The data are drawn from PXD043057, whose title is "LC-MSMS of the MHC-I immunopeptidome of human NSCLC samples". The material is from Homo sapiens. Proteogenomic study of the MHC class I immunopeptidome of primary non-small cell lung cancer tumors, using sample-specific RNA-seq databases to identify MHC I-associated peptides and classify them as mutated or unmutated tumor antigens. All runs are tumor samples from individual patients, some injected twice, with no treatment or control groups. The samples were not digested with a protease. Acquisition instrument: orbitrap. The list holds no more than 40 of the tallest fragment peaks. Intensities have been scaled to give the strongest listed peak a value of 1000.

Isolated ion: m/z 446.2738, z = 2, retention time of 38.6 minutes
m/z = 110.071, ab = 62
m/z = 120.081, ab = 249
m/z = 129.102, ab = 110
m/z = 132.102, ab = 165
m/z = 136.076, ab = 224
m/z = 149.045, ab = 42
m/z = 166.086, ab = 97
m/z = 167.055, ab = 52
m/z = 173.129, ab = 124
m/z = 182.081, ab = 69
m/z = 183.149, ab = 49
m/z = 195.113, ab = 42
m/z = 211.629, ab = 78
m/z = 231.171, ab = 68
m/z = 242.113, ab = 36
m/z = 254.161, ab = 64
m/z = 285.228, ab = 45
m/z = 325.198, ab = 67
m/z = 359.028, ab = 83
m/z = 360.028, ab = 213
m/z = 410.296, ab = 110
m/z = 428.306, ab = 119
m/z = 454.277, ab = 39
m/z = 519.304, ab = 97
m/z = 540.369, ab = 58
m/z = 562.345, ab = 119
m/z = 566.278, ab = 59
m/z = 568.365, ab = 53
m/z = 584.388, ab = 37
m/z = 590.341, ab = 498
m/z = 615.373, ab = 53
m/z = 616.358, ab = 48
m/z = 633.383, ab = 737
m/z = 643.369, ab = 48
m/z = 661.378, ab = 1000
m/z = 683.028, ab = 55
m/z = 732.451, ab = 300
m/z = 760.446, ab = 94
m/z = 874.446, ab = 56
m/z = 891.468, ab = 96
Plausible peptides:
1) RPAPPAAVL: 99%
Theoretical neutral mass: 890.5338 Da; Mass error: -0.8 ppm; Explained intensity: 59%; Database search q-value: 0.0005; Source protein: Low-density lipoprotein receptor-related protein 11 (LRP11, Q86VZ4); Protein's organism: Homo sapiens
Peak assignments: 661.378 -> b7+ | 633.383 -> a7+ | 590.341 -> b6+ | 732.451 -> a8+ | 132.102 -> y1+ | 562.345 -> a6+ | 519.304 -> b5+ | 760.446 -> b8+ | 211.629 -> b4++ | 231.171 -> y2+ | 325.198 -> b3+ | 254.161 -> b2+ | 643.369 -> b7-H2O+